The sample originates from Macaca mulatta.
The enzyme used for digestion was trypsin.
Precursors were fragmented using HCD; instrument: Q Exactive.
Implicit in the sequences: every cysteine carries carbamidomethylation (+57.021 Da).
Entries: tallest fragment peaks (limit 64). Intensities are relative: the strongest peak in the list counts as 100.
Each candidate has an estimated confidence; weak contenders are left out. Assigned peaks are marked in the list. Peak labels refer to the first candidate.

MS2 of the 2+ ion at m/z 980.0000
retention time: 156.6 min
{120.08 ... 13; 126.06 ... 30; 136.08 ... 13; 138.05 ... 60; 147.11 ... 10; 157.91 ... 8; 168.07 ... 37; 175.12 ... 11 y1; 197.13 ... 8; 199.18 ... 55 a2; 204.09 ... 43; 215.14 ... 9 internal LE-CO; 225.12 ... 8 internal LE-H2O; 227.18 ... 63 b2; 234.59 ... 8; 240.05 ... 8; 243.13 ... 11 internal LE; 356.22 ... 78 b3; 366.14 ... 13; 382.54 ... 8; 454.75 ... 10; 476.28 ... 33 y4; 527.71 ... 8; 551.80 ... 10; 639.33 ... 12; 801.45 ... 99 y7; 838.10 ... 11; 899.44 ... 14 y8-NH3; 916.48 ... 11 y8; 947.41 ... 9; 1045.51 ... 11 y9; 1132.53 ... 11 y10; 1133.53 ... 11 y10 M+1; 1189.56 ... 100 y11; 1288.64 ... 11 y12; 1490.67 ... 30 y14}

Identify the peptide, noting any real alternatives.
LLEIDSVGSEDPLDTSLR
How sure: 0.99

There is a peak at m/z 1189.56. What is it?
mz=1189.56; ion=y11; description=the last 11 residues (GSEDPLDTSLR), charge 1+

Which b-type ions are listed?
b2 and b3.

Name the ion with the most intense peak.
m/z 1189.56 is identified as y11, representing the last 11 residues (GSEDPLDTSLR), charge 1+.